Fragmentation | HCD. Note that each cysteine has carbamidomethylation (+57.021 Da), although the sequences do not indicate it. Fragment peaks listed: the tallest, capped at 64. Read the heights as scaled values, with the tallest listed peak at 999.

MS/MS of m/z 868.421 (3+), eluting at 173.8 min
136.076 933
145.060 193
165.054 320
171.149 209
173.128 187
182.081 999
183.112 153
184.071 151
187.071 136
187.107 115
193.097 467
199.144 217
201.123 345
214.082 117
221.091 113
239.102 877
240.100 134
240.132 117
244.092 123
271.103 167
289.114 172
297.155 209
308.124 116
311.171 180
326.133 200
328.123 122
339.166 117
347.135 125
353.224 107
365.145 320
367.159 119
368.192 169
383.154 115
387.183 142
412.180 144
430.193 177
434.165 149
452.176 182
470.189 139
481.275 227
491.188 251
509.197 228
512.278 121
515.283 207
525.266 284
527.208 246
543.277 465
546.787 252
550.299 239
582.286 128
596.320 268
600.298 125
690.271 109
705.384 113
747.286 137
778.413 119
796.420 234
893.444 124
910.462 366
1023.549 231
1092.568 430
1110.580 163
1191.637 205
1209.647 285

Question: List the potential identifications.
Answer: LSGEGVGPVNISVVTSSVSSGYGSGSGY
Estimated probability: 99%

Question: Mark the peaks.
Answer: Imm-Y 136.08 | SG internal 145.06 | VV-CO internal 171.15 | a2 173.13 | y1 182.08 | b2-H2O 183.11 | GE internal 187.07 | SV internal 187.11 | VV internal 199.14 | b2 201.12 | y2-H2O 221.09 | y2 239.10 | b3-H2O 240.13 | GEG internal 244.09 | GSGS internal 289.11 | y3-H2O 308.12 | PVN internal 311.17 | y3 326.13 | y4-H2O 365.15 | GPVN internal 368.19 | y4 383.15 | b4 387.18 | y5-H2O 452.18 | y5 470.19 | y6-H2O 509.20 | a6 515.28 | b6-H2O 525.27 | y6 527.21 | b6 543.28 | b7-H2O 582.29 | b7 600.30 | y7 690.27 | b9-H2O 778.41 | b9 796.42 | b10-NH3 893.44 | b10 910.46 | b11 1023.55 | b12-H2O 1092.57 | b12 1110.58 | b13-H2O 1191.64 | b13 1209.65

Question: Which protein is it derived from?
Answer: Keratin, type II cytoskeletal 5 (KRT5, P13647), residues 481 to 508.

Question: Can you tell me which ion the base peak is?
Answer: m/z 182.081 is labelled y1, which refers to the last residue (Y), charge 1+.

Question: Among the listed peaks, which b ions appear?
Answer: b2, b4, b6, b7, b9, b10, b11, b12 and b13.